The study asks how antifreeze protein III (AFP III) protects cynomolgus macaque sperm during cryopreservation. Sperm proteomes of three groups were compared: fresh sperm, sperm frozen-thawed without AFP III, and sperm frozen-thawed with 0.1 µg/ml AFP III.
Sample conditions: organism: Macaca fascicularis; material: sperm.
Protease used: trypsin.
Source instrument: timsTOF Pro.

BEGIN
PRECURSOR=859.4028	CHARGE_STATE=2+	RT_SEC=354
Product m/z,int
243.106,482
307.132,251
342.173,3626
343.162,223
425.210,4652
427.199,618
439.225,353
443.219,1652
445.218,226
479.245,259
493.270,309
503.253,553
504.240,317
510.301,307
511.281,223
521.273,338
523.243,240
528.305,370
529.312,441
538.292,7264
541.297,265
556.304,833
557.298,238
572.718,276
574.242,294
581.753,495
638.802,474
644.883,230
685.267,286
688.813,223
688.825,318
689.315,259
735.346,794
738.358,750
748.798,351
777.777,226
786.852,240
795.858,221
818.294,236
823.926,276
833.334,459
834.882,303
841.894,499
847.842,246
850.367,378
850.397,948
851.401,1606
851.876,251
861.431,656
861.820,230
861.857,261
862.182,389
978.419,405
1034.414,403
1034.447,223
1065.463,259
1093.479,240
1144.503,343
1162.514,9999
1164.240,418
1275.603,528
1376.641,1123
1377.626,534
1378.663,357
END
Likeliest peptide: NQVTIPSQDQEHGHK
Confidence: 99%
PTMs: none | Molecular formula: C71H112N24O26 | Calculated mass: 1716.8180 Da | Bonds covered: 9 of 14 | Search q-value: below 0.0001 | Neutral mass: 1716.791 Da
Ions assigned: 1162.514 is y10; 538.292 is b5-H2O; 425.210 is b4-H2O; 342.173 is b3; 443.219 is b4; 1376.641 is y12; 850.397 is precursor-H2O^2+; 556.304 is b5; 735.346 is y6; 738.358 is y13^2+; 1377.626 is b12; 1275.603 is y11; 581.753 is y10^2+; 243.106 is b2; 978.419 is y8; 850.367 is y7; 528.305 is a5; 1144.503 is y10-H2O; 688.825 is y12^2+; 685.267 is int(PSQDQE); 689.315 is b12^2+; 1065.463 is y9